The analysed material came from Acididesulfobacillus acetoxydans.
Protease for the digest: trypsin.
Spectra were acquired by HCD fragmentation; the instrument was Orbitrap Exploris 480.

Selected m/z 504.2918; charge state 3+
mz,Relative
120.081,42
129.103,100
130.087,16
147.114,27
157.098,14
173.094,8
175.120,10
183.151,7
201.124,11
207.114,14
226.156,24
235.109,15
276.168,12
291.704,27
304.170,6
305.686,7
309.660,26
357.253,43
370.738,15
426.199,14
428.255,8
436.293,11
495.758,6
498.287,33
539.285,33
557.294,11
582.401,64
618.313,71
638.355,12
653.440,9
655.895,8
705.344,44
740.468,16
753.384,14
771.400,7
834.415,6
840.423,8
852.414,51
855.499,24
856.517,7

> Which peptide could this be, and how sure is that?
EAKDLVDSAPKPIK (99%)

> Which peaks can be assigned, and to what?
147.114 (y1), 357.253 (y3), 582.401 (y5), 291.704 (y5++), 653.440 (y6), 740.468 (y7), 370.738 (y7++), 855.499 (y8), 428.255 (y8++), 655.895 (y12++), 557.294 (b5), 771.400 (b7), 129.103 (y1-H2O), 130.087 (y1-NH3), 426.199 (b4-H2O), 539.285 (b5-H2O), 638.355 (b6-H2O), 753.384 (b7-H2O), 840.423 (b8-H2O), 173.094 (a2), 498.287 (precursor-H2O+++), 226.156 (int. PK), 436.293 (int. PKPI)
Another precursor seems to contribute: GVFSPESSAK [z=2] - 157.098 (b2), 304.170 (b3), 618.313 (y6), 705.344 (y7), 852.414 (y8)